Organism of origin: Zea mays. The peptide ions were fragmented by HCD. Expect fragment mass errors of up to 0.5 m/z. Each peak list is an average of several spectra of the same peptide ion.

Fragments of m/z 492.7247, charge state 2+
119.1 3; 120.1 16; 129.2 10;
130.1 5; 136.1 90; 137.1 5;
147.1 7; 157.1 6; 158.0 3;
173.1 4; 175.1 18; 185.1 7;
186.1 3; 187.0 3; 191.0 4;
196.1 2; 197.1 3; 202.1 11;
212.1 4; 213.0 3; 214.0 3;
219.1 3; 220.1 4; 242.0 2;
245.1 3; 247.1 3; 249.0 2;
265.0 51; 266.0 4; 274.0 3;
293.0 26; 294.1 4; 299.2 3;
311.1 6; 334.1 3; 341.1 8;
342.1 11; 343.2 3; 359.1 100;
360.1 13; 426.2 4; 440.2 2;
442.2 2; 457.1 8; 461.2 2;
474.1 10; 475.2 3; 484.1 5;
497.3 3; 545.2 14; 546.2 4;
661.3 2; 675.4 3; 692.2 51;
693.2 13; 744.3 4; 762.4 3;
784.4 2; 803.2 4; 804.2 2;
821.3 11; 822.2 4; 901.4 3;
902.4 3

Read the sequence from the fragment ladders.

Charge 2+ and m/z 492.7247 put the neutral mass of the precursor at 983.435 Da.

y ions, from the C-terminus, starting at water plus a proton (19.018):
y1 175.1: +156.1 = R
y3 359.1: +184.0 = a gap, perhaps A + L/I, or P + S
y4 474.1: +115.0 = D
y5 545.2: +71.1 = A
y6 692.2: +147.0 = F
y7 821.3: +129.1 = E
Last y ion to MH+: 163.1 = Y

With a proton (1.007) as the starting point, the b ladder from the N-terminus reads:
b2 293.0: +292.0 = a gap, perhaps E + Y
b3 440.2: +147.2 = F

The steps fix YEFAD{184.0}R, where a mass stands for residues that they leave open.

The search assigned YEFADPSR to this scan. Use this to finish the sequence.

184.0 = PS (calculated 184.085)
Its calculated mass is 983.435 Da, and the precursor gives 983.435.

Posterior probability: 99%
Peaks accounted for: y3 359.1, y6 692.2, a2 265.0, b2 293.0, y1 175.1, immonium F 120.1, y5 545.2, y3 M+1 360.1, y6 M+1 693.2, y7 821.3, y3-NH3 342.1, y4 474.1, y4-NH3 457.1, y3-H2O 341.1, y1-H2O 157.1, y7 M+1 822.2, y5 M+1 546.2, y7-H2O 803.2, y4 M+1 475.2, y2-NH3 245.1, b3 440.2